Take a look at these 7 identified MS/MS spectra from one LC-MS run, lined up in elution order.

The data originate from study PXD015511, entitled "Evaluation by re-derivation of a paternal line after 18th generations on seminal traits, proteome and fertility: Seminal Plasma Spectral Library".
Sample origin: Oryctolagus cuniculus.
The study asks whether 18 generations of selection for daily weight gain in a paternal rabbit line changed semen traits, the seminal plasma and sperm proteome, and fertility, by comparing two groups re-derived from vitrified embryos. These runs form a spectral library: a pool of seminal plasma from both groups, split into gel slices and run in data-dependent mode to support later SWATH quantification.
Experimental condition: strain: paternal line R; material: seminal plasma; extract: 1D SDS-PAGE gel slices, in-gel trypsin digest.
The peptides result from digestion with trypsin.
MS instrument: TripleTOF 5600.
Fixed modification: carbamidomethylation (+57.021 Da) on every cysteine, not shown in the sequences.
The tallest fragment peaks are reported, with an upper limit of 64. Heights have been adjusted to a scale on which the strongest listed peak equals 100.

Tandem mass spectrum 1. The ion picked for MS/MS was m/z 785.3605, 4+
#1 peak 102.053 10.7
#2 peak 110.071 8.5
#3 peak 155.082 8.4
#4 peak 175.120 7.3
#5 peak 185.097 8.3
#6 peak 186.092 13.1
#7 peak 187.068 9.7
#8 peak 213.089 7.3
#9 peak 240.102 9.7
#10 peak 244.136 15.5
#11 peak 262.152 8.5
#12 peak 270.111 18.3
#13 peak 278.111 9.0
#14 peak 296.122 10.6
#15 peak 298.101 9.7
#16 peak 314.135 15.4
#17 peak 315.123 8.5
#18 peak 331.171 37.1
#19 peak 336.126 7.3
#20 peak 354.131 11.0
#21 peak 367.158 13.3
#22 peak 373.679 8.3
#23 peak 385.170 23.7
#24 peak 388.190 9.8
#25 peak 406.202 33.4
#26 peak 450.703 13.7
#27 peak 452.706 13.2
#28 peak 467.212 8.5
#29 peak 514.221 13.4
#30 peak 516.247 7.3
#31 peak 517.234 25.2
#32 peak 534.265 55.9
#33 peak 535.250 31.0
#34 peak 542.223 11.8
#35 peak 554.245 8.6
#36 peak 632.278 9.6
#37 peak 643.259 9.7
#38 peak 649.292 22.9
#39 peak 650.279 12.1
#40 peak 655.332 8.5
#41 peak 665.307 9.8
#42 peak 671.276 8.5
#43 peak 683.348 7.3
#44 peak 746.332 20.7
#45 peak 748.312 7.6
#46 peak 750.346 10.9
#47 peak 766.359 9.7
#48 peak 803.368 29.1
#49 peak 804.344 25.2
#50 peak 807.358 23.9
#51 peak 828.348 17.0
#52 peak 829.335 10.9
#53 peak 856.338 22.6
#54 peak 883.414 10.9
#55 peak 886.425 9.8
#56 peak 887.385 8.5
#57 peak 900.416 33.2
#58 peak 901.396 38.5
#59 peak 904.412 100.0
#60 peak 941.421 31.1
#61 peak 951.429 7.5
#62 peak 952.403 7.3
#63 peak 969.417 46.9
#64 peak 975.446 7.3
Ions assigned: y1 +R 175.12, y2 +S 262.15, y4 +GS 406.20, y5 +Q 534.27, y6 +D 649.29, y7 +T 750.35, y8 +G 807.36, y9 +P 904.41, y9^2 452.71, y10 +A 975.45, b8 856.34, b9 +L 969.42, y2-18 244.14, y3-18 331.17, y4-18 388.19, y5-18 516.25, y5-17 517.23, y7-17^2 367.16, y9-17 887.39, b3-17 298.10, b9-18 951.43, b9-17 952.40, a8 828.35, int(PG) 155.08, int(EPS-18) 296.12, int(EPS) 314.14, int(PSEA) 385.17, imm. H 110.07
Candidate: GQETSTDHLPAKEQEPSEAQAPGTDQGSSR (fairly high, 90%)
Monoisotopic mass: 3137.4134 Da | Precursor neutral mass: 3137.413 Da

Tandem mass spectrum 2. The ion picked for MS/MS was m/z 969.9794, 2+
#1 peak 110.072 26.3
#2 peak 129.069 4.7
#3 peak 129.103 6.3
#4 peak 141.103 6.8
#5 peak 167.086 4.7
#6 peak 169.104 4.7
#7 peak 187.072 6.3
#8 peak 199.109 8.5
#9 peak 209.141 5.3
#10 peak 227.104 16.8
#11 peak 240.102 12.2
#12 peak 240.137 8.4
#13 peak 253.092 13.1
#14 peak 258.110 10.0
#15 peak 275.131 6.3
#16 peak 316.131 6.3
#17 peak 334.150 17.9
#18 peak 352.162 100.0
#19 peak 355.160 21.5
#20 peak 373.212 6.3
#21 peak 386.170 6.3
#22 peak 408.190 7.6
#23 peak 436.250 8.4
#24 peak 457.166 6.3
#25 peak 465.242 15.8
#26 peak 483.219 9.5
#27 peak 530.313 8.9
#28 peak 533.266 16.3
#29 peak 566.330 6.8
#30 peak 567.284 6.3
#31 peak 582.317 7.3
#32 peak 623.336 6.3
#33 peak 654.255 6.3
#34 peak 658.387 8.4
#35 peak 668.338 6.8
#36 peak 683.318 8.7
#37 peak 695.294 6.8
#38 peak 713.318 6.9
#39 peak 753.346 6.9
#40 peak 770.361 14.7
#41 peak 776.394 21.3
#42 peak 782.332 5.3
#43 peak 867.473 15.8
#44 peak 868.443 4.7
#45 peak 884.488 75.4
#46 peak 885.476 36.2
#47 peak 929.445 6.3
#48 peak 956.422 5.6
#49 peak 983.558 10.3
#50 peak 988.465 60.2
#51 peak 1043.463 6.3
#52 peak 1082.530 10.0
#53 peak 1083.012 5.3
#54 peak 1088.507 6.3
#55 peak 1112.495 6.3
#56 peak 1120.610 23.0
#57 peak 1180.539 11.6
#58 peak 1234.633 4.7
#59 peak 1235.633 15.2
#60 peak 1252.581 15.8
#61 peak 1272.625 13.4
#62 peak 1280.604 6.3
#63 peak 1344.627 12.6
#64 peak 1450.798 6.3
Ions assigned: y4 533.27, y6 +KD 776.39, y8 +PD 988.47, y11 +GQV 1272.63, b2 +EQ 258.11, b3 +Q 386.17, b4 +P 483.22, b2-18 240.10
Candidate: EQQPLAGQVPDKDQETR (fairly high, 90%)
Monoisotopic mass: 1937.9443 Da | Precursor neutral mass: 1937.944 Da

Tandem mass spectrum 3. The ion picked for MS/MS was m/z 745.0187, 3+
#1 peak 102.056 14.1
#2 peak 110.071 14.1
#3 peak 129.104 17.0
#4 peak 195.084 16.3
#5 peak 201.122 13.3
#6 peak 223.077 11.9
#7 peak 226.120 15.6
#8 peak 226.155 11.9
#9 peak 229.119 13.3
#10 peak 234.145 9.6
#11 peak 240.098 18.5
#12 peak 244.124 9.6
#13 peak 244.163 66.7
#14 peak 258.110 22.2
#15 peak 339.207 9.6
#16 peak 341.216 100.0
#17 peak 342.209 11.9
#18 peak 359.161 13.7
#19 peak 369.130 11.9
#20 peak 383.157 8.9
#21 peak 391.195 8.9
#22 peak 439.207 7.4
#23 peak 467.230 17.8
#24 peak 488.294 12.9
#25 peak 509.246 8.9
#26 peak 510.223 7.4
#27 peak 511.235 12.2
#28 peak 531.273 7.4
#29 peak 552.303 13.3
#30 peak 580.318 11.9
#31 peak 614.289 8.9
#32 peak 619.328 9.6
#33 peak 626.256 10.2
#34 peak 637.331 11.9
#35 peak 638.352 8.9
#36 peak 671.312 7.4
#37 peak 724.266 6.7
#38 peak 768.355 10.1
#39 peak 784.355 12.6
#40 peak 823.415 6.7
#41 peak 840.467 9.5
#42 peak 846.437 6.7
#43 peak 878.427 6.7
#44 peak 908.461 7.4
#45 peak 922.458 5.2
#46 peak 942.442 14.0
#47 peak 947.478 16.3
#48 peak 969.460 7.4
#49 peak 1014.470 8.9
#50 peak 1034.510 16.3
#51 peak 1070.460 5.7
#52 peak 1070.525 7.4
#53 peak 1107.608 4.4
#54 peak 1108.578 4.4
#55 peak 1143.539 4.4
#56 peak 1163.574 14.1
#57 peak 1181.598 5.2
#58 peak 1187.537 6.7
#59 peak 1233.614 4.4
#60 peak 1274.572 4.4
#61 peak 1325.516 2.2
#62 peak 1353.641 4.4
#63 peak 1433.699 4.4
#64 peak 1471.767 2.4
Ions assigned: y2 +PK 244.16, y3 +P 341.22, y4 +F 488.29, y7 +TEQ 846.44, y8 +T 947.48, y9 +S 1034.51, y10 +E 1163.57, b2 +VE 229.12, b4 +TH 467.23, b5 +L 580.32, b6 +G 637.33, b7 +M[+15.9949] 784.36, b9 +TG 942.44, y1-18 129.10, y2-18 226.16, y9-17^2 509.25, y11-17 1274.57, b6-18 619.33, a2 201.12, int(QE-18) 240.10, int(QE) 258.11, imm. E 102.06, imm. H 110.07
Candidate: VETHLGM[+15.9949]TGQESTTEQFPPK (high, 99%)
Monoisotopic mass: 2232.0369 Da | Precursor neutral mass: 2232.034 Da

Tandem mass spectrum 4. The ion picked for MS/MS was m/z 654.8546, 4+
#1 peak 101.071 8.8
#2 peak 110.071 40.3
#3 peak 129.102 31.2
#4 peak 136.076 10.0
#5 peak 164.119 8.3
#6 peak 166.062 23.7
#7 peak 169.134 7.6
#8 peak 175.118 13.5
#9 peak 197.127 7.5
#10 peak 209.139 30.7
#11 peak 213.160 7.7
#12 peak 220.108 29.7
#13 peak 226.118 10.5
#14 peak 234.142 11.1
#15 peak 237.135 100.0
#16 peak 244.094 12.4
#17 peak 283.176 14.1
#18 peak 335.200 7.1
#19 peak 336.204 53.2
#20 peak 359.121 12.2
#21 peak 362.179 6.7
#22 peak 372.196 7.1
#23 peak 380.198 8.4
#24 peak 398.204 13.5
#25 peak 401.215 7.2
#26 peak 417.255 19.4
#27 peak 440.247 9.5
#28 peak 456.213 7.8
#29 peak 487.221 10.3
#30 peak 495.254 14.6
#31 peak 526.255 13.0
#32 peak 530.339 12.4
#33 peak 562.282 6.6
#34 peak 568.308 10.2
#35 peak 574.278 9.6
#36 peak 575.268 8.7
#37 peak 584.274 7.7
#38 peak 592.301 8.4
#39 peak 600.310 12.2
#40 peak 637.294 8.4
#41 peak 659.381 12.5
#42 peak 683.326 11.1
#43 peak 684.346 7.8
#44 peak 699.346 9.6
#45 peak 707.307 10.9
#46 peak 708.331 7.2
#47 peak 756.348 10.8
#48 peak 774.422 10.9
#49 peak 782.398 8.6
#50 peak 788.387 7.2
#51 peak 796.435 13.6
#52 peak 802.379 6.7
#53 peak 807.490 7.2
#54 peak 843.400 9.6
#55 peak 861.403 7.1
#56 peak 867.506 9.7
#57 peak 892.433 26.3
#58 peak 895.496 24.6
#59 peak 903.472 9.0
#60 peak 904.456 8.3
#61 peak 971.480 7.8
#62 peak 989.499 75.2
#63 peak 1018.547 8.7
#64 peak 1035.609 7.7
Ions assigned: y2 +SK 234.14, y5 +QET 592.30, y6 +D 707.31, y8 +GK 892.43, y9 +P 989.50, y9^2 495.25, b2 +VH 237.14, b3 +V 336.20, b9 1018.55, y1-18 129.10, y5-18 574.28, y5-17 575.27, y9-18 971.48, y11-17^2 600.31, a2 209.14, int(VP-28) 169.13, int(VP) 197.13, int(LV) 213.16, int(DQ) 244.09, int(PGK) 283.18, int(DQD) 359.12, int(PGKD) 398.20, int(PVKDQ) 568.31, imm. Q 101.07, imm. H 110.07
Candidate: VHVPVKDQDLVLGQVPGKDQETSK (fairly high, 90%)
Monoisotopic mass: 2615.3919 Da | Precursor neutral mass: 2615.389 Da

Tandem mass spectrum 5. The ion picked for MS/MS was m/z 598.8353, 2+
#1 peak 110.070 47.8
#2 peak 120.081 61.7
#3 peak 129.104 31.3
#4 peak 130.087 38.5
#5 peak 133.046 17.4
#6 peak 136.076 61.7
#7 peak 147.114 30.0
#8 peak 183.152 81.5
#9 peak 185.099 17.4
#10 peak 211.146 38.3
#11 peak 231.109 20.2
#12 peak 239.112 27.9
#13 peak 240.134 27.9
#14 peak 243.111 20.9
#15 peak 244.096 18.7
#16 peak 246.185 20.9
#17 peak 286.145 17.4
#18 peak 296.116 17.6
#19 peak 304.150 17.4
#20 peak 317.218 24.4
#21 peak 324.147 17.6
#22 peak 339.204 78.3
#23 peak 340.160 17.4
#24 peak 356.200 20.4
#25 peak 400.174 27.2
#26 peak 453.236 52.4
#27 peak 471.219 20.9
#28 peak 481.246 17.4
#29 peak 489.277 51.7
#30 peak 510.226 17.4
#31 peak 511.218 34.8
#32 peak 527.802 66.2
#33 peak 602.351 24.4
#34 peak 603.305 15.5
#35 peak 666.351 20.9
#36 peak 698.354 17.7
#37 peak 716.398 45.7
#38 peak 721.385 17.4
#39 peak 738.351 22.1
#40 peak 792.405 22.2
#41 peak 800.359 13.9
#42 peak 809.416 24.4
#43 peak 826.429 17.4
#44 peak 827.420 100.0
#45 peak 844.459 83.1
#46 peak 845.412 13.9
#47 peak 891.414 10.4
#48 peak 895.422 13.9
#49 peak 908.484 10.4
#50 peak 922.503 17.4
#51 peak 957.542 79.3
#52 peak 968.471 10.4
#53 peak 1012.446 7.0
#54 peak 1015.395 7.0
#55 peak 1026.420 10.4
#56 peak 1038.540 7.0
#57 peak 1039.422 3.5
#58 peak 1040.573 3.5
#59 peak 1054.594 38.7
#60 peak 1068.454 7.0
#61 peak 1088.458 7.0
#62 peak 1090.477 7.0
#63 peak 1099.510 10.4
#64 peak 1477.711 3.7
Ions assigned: y1 +K 147.11, y2 +V 246.19, y3 +A 317.22, y6 +LGD 602.35, y7 +N 716.40, y8 +Q 844.46, y9 +L 957.54, y10 +P 1054.59, y10^2 527.80, b3 +AAP 240.13, y1-18 129.10, y1-17 130.09, int(GDA) 244.10, int(PLQ) 339.20
Candidate: AAPLQNLGDAVK (high, 99%)
Monoisotopic mass: 1195.6561 Da | Precursor neutral mass: 1195.656 Da

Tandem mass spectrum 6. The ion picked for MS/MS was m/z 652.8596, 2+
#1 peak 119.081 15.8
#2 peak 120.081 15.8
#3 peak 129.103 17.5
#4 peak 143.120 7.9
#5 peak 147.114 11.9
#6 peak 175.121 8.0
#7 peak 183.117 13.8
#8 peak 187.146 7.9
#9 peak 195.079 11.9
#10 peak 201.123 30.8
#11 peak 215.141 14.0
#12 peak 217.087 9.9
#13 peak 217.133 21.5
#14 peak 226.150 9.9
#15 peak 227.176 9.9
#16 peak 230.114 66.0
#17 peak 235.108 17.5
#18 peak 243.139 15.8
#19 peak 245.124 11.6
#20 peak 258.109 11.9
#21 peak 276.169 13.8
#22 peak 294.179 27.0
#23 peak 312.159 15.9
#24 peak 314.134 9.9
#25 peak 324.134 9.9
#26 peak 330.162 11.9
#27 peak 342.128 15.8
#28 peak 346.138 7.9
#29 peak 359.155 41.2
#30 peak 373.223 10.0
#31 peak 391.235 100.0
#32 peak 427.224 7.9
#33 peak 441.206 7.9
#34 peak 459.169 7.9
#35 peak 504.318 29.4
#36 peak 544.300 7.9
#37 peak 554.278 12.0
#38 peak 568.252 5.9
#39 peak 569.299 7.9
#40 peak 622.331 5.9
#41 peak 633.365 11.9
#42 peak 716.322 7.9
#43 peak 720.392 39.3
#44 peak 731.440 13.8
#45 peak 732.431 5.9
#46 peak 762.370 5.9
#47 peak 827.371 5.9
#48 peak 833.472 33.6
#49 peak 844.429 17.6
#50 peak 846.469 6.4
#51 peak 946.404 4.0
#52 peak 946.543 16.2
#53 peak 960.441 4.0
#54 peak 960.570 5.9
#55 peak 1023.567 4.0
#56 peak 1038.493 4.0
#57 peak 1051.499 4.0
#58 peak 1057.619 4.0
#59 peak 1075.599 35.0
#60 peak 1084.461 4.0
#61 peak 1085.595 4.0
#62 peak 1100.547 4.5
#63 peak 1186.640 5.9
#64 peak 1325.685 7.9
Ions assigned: y1 +K 147.11, y2 +F 294.18, y3 +P 391.24, y4 +L 504.32, y5 +E 633.37, y6 +S 720.39, y7 +L 833.47, y8 +I 946.54, y9 +E 1075.60, b2 +TQ 230.11, b3 +E 359.16, y1-18 129.10, y2-18 276.17, y3-18 373.22, y10-17 1186.64, b3-17 342.13, int(LS) 201.12, int(IL) 227.18, int(QE) 258.11, imm. F 120.08
Candidate: TQEILSELPFK (high, 99%)
Monoisotopic mass: 1303.7024 Da | Precursor neutral mass: 1303.705 Da

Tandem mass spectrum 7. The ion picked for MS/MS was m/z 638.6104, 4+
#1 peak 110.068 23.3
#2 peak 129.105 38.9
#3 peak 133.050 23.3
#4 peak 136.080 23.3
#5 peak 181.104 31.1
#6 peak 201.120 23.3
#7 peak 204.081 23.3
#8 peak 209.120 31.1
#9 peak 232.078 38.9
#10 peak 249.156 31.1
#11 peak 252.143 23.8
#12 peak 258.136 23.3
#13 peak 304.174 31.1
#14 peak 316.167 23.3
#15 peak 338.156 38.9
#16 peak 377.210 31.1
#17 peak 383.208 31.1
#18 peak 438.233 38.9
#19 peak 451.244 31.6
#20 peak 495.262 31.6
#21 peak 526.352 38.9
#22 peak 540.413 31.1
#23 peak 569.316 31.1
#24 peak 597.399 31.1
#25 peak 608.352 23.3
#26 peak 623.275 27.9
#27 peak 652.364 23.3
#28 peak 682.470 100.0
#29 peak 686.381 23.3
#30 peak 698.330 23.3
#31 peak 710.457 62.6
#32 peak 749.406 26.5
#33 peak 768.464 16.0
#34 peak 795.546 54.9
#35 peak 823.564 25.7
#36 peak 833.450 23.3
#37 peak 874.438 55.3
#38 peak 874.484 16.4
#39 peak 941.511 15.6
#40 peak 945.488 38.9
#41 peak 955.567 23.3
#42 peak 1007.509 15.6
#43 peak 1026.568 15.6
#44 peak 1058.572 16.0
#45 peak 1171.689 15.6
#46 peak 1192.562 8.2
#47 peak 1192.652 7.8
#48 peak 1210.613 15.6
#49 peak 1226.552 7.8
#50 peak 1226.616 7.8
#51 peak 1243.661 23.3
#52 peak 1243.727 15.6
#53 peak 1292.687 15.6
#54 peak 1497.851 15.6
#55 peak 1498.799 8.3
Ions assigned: y4 438.23, y5 +G 495.26, y6 +I 608.35, y8 +HE 874.44, y9 +A 945.49, y10 +L 1058.57, y15^2 749.41, b7 710.46, b8 +I 823.56, b20^3 686.38, a7 682.47
Candidate: RKGLIAAICAGPTALLAHEIGFGSK (fairly high, 90%)
Monoisotopic mass: 2550.4104 Da | Precursor neutral mass: 2550.412 Da